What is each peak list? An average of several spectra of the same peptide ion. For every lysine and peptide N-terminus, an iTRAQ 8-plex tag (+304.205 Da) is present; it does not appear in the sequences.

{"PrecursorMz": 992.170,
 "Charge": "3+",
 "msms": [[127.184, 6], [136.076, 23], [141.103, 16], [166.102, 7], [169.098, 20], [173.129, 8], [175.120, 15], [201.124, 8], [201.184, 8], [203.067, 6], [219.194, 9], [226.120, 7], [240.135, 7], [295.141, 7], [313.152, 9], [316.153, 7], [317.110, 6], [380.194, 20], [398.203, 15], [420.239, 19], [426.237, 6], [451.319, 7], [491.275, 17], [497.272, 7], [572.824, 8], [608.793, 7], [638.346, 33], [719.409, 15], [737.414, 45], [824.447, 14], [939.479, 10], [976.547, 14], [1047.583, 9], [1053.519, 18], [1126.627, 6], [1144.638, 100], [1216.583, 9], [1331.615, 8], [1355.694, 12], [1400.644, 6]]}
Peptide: DAFVSN(+0.98)NYDSLDALPAGSIVGTSSLR
Confidence: 85%
Other candidates: DAFVSNN(+0.98)YDSLDALPAGSIVGTSSLR (confidence 10%)
The fragments leave the site open.
Modified residues: deamidation on N6 | Elemental formula: C122[13C]7H204N33[15N]O46 | Calculated mass: 2973.4874 Da | Share of listed intensity explained: 80% | Bond coverage: 14 of 25 | Protein's organism: Escherichia coli | Residues whose order the peaks leave open: S10-L14, G17-I19, V20-L25
Peak annotations, assuming the first:
136.08 → Imm-Y
141.10 → int. PA-CO
169.10 → int. PA
173.13 → int. SL-CO
175.12 → y(1)
201.12 → int. SL
203.07 → int. SN(+0.98)
226.12 → int. PAG
313.15 → int. PAGS
316.15 → int. DSL
317.11 → int. SN(+0.98)N
420.24 → b(1)
426.24 → int. PAGSI
491.28 → b(2)
572.82 → y(12)^2
638.35 → b(3)
719.41 → y(7)
737.41 → b(4)
824.45 → b(5)
939.48 → b(6)
976.55 → y(10)
1047.58 → y(11)
1053.52 → b(7)
1126.63 → y(12)-H2O
1144.64 → y(12)
1216.58 → b(8)
1331.62 → b(9)
1400.64 → b(10)-H2O

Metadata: The biological source of the sample is Escherichia coli. Which fragmentation method? HCD.